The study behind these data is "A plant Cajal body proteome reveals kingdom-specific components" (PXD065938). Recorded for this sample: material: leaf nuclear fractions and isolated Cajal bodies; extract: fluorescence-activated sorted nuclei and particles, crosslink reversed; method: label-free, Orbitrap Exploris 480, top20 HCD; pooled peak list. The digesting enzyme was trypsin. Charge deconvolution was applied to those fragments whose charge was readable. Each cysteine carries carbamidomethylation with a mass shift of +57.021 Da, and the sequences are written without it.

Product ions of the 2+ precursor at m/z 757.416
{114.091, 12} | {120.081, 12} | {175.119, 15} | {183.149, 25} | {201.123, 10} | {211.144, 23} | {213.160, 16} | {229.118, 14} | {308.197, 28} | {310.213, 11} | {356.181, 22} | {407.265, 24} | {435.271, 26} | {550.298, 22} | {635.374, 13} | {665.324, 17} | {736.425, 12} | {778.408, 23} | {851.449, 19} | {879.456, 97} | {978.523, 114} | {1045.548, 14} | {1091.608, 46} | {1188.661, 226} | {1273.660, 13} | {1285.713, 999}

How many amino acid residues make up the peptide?
13 residues long.

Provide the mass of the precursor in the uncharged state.
1512.817 Da [(m/z − 1.00728) × 2].

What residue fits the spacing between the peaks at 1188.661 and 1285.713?
The gap is 97.052, which matches proline (P), residue mass 97.053.

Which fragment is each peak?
{"y1 +R": 175.119, "y3 +LF": 435.271, "y4 +D": 550.298, "y5 +D": 665.324, "y6 +L": 778.408, "y7 +T": 879.456, "y8 +V": 978.523, "y9 +I": 1091.608, "y10 +P": 1188.661, "y11 +P": 1285.713, "b2 +LD": 229.118, "b6": 635.374, "b7 +T": 736.425, "a2": 201.123, "int PI-CO": 183.149, "int PI": 211.144, "int IV": 213.160, "int PPI": 308.197, "int PIV": 310.213, "int PPIV": 407.265, "imm F": 120.081}

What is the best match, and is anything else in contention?
LDPPIVTLDDLFR
Posterior probability: 99%

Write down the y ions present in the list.
y1, y3, y4, y5, y6, y7, y8, y9, y10 and y11.